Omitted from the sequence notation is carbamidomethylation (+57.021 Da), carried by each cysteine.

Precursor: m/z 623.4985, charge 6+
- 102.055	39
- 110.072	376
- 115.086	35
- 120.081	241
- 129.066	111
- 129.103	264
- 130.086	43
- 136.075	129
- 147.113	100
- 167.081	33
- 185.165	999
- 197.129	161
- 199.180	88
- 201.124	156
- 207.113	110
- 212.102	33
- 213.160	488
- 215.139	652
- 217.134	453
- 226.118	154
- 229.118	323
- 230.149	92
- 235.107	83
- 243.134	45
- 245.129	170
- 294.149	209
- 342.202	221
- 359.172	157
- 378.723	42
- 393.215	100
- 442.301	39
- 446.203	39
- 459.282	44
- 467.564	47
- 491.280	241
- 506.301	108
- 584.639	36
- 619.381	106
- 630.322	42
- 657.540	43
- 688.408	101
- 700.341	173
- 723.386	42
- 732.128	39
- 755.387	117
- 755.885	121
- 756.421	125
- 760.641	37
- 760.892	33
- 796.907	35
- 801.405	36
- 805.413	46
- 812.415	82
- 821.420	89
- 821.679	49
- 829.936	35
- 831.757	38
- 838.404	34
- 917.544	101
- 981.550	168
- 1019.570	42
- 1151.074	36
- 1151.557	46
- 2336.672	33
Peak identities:
| m/z | ion |
|---|---|
| 147.11 | y1 |
| 294.15 | y2 |
| 393.22 | y3 |
| 506.30 | y4 |
| 619.38 | y5 |
| 378.72 | y6²⁺ |
| 981.55 | y8 |
| 491.28 | y8²⁺ |
| 755.39 | y13²⁺ |
| 812.42 | y14²⁺ |
| 584.64 | y15³⁺ |
| 630.32 | y16³⁺ |
| 831.76 | y21³⁺ |
| 213.16 | b2 |
| 342.20 | b3 |
| 129.10 | y1-H2O |
| 130.09 | y1-NH3 |
| 230.15 | y2-CH4SO |
| 442.30 | y4-CH4SO |
| 459.28 | y8-CH4SO²⁺ |
| 723.39 | y13-CH4SO²⁺ |
| 185.17 | a2 |
| 201.12 | int LS |
| 212.10 | int NP |
| 215.14 | int EI-CO |
| 217.13 | int PF-CO |
| 226.12 | int PQ |
| 229.12 | int VE |
| 243.13 | int EI |
| 245.13 | int PF |
| 359.17 | int PFN |
| 446.20 | int PFNS |
| 688.41 | int PQHLLV |
| 102.06 | imm E |
| 110.07 | imm H |
| 120.08 | imm F |
| 136.08 | imm Y |
| 755.89 | y13²⁺+i |
Candidates, best first: {"IVEIPFNSTNKYQLSIHKNPNTSEPQHLLVM(ox)K": 0.90}
Mods: oxidation on M31
Molecular formula: C167H267N45O50S
Theoretical neutral mass: 3734.9454 Da
Cleavages seen: 14 of 31
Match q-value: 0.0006
Neutral mass: 3734.947 Da

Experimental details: Organism of origin: Homo sapiens. Conditions of this sample: run type: fraction series; material: kidney cortex biopsy, pooled; fraction: gel slice 08. Proteolysis: trypsin. Source instrument: Q Exactive HF.